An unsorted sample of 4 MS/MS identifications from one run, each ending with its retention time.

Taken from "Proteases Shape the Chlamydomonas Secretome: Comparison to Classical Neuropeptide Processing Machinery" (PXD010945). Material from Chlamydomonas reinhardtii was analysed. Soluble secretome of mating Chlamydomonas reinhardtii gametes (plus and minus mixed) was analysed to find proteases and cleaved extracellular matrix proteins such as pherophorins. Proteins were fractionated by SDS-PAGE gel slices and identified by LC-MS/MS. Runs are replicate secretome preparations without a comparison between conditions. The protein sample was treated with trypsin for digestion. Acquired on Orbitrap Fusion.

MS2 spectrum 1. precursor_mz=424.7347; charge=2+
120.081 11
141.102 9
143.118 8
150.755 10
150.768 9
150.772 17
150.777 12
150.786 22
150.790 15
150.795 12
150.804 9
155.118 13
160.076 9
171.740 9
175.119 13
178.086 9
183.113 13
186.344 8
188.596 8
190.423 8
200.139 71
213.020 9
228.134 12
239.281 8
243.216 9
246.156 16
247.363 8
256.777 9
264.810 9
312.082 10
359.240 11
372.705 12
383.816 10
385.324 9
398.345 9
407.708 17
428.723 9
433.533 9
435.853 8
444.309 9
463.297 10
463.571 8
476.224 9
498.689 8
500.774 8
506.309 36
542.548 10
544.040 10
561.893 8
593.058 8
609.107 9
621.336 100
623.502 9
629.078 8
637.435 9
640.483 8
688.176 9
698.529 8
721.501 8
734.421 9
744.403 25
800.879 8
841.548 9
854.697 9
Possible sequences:
1. NLDFIAR (0.99)
Ion assignments: 175.119 is y1, 246.156 is y2, 359.240 is y3, 506.309 is y4, 621.336 is y5, 734.421 is y6, 228.134 is b2, 200.139 is a2, 120.081 is imm F
Eluted at 69.6 min

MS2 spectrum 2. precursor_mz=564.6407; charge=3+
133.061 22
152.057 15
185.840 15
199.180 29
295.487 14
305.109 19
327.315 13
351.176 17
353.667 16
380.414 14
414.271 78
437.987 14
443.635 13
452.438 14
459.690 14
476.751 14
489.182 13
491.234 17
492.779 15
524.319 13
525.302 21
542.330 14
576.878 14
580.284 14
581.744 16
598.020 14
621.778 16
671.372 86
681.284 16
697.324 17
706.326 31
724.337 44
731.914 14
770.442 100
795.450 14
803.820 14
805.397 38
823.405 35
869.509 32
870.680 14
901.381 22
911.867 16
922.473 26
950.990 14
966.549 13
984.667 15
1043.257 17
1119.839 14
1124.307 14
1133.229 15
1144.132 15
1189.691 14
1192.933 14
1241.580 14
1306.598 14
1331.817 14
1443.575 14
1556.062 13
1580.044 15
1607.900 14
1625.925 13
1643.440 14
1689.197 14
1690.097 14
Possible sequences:
1. NVHGTAGSVVVEQPGLK (0.99)
Ion assignments: 414.271 is y4, 542.330 is y5, 671.372 is y6, 770.442 is y7, 869.509 is y8, 351.176 is b3, 580.284 is b6, 724.337 is b8, 823.405 is b9, 922.473 is b10, 525.302 is y5-NH3, 491.234 is b5-H2O, 706.326 is b8-H2O, 353.667 is b8-H2O^2, 805.397 is b9-H2O
Eluted at 51.7 min

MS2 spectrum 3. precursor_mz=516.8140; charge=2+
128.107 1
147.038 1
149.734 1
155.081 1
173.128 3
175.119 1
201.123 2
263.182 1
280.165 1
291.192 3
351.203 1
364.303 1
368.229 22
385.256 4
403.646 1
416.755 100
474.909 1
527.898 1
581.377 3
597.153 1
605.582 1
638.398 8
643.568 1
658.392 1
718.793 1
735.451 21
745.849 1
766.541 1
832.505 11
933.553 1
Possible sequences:
1. VTPPGPVPLR (0.99)
Ion assignments: 175.119 is y1, 385.256 is y3, 581.377 is y5, 291.192 is y5^2, 638.398 is y6, 735.451 is y7, 368.229 is y7^2, 832.505 is y8, 416.755 is y8^2, 933.553 is y9, 201.123 is b2, 280.165 is b3-H2O, 173.128 is a2, 155.081 is internal PG, 351.203 is internal PGPV
Eluted at 60.9 min

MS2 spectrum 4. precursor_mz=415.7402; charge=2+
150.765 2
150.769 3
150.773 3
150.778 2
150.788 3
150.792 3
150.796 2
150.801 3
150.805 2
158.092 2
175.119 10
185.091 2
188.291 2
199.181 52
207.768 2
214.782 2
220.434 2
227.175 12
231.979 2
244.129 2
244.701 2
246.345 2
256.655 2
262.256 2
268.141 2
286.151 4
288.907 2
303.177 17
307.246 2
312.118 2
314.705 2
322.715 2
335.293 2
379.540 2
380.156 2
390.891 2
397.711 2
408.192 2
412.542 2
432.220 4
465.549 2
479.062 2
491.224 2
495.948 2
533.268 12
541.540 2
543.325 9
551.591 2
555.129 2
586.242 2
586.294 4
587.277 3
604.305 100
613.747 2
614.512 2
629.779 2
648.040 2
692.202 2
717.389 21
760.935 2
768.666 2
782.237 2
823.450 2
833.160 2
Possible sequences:
1. IIATEQR (0.99)
Ion assignments: 175.119 is y1, 303.177 is y2, 432.220 is y3, 533.268 is y4, 604.305 is y5, 717.389 is y6, 227.175 is b2, 158.092 is y1-NH3, 286.151 is y2-NH3, 586.294 is y5-H2O, 587.277 is y5-NH3, 199.181 is a2
Eluted at 21.4 min